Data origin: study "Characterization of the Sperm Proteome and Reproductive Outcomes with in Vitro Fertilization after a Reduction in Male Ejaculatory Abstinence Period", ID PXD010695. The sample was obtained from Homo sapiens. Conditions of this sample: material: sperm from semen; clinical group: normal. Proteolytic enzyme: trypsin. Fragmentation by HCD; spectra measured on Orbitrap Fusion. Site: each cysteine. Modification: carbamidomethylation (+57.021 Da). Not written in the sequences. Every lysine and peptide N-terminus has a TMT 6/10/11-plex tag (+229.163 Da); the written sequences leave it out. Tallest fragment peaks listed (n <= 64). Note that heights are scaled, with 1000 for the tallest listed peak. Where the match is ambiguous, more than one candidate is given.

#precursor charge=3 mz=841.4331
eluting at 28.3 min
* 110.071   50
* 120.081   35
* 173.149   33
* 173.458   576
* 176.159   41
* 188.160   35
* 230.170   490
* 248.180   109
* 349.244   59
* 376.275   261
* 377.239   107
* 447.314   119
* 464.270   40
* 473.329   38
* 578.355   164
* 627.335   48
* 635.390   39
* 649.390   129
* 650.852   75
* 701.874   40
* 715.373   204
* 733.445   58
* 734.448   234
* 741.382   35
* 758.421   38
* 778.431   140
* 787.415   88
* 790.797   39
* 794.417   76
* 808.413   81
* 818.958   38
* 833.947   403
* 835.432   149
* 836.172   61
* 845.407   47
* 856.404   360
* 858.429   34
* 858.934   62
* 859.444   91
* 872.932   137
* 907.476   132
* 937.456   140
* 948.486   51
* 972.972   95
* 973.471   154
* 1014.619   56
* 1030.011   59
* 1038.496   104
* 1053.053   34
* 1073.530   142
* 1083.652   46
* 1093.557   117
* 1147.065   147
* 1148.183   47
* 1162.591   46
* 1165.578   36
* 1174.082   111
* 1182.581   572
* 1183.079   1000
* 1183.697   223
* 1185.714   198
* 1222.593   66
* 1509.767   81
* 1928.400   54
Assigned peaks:
120.081: imm. F
230.170: intact tag
349.244: a1
376.275: y1
377.239: b1
447.314: y2
464.270: b2
578.355: y3
627.335: b3
649.390: y4
650.852: b7^2+
715.373: b8^2+
741.382: b4
778.431: y5
808.413: b9^2+
833.947: y10^2+
835.432: parent-H2O^3+
856.404: b5
872.932: b10^2+
907.476: y6
937.456: b11^2+
948.486: y12^2+
972.972: b12^2+
973.471: b12^2+ isotope
1030.011: y13^2+
1038.496: b13^2+
1073.530: y14^2+
1093.557: y7
1222.593: y8
Top hit: FSYNDSKEWEEAMAK
Posterior probability: 0.99
Chemical formula: C105[13C]12H175N22[15N]3O34S; Precursor mass error: +0.3 ppm; Explained intensity: 48%; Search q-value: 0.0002; From protein: LIM domain only protein 7 (LMO7, Q8WWI1); Position in protein: 1096-1110; Organism: Homo sapiens